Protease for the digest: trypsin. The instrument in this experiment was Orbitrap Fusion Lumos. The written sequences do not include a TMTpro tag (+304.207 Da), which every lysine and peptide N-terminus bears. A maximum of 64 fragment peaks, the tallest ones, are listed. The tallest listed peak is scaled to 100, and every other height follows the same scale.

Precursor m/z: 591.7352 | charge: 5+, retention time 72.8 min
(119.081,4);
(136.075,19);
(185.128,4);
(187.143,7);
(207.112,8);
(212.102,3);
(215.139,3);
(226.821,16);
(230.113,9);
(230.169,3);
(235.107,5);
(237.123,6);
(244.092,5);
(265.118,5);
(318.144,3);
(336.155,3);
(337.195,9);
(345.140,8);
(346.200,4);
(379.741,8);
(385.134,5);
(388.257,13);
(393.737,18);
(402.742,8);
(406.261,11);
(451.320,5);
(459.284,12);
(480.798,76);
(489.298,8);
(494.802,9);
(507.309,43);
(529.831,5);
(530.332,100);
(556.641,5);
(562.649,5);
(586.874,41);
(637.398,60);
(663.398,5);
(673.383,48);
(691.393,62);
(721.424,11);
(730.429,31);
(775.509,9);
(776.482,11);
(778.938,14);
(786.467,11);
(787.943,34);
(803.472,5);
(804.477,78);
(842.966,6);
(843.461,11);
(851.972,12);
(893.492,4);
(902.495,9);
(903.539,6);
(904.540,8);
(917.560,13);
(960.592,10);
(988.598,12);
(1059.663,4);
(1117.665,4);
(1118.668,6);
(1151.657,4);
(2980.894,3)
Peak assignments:
226.821	y3^3+
775.509	y4
388.257	y4^2+
960.592	y6
480.798	y6^2+
1059.663	y7
530.332	y7^2+
586.874	y8^2+
637.398	y9^2+
730.429	y11^2+
787.943	y12^2+
851.972	y13^2+
902.495	y14^2+
406.261	b1
507.309	b2
691.393	b4
804.477	b5
917.560	b6
988.598	b7
1151.657	b8
379.741	y4-17^2+
721.424	y11-18^2+
778.938	y12-18^2+
842.966	y13-18^2+
843.461	y13-17^2+
893.492	y14-18^2+
489.298	b2-18
673.383	b4-18
786.467	b5-18
663.398	a4
776.482	a5
185.128	internal-IA
187.143	internal-TL-28
207.112	internal-AY-28
212.102	internal-TQ-18
215.139	internal-TL
230.113	internal-TQ
235.107	internal-AY
237.123	internal-YT-28
244.092	internal-QD
265.118	internal-YT
318.144	internal-AYT-18
336.155	internal-AYT
345.140	internal-TQD
136.075	imm. Y
First choice: TTPSIIAYTQDGETLVGQPAKR (99%)
Elemental formula: C118[13C]14H218N30[15N]4O41 | Precursor error: +0.9 ppm | Matched intensity: 87% | Stretches of unproven order: P3-S4, G12-E13, G17-Q18, A20-R22